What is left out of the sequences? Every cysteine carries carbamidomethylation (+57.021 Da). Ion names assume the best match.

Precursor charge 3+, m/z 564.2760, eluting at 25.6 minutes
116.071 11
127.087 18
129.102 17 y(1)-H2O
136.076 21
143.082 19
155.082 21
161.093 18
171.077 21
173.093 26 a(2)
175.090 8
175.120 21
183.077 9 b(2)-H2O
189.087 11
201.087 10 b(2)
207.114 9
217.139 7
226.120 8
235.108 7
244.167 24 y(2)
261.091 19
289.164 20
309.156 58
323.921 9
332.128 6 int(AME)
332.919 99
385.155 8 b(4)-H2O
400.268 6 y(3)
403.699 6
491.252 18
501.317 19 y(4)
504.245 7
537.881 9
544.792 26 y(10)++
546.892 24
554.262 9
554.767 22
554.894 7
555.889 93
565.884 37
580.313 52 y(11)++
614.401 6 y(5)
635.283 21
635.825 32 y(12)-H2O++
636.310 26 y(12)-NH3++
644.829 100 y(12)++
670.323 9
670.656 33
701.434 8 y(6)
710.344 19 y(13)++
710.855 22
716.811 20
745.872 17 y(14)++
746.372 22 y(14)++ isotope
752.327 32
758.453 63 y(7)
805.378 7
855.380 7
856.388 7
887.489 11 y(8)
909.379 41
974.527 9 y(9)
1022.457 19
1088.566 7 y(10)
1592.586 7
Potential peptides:
1) Q(+0.98)AAMEANSEGSLTRPK: firm
Theoretical neutral mass: 1689.7992 Da | Precursor error: +4.1 ppm | Share of listed intensity explained: 38% | Backbone bonds with an ion: 13 of 15 | Organism: Homo sapiens | Measured neutral mass: 1689.806 Da | Order taken from the database: Q1-A2, P15-K16

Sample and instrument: The sample was prepared from Homo sapiens. Fragmentation: HCD.